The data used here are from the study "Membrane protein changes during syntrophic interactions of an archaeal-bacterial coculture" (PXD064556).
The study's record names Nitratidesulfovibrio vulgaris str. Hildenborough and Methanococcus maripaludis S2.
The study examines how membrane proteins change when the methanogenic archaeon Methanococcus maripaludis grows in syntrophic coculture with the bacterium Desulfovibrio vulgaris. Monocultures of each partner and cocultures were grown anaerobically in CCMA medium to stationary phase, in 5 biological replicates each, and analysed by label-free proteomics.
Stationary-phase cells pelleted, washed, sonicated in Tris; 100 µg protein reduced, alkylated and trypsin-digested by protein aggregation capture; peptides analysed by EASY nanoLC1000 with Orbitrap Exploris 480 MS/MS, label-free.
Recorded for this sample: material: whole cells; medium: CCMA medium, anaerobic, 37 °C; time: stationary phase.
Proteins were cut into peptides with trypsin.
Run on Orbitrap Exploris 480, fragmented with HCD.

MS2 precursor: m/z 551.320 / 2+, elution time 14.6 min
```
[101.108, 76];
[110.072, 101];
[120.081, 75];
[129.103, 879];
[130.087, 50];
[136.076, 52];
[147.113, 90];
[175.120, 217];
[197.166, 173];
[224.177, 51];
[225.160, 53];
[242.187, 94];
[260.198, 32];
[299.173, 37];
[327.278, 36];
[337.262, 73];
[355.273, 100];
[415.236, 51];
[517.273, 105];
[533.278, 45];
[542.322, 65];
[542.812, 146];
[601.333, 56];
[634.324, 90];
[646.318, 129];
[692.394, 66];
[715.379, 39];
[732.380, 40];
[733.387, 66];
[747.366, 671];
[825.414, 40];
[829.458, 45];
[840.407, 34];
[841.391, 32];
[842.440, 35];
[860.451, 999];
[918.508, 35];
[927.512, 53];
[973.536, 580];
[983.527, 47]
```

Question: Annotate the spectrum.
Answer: 175.120 y1; 517.273 y4; 646.318 y5; 747.366 y6; 860.451 y7; 973.536 y8; 242.187 b2; 355.273 b3; 927.512 b8; 842.440 y7-H2O; 224.177 b2-H2O; 225.160 b2-NH3; 337.262 b3-H2O; 101.108 a1; 327.278 a3

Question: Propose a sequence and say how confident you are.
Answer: KLITENLDR 0.99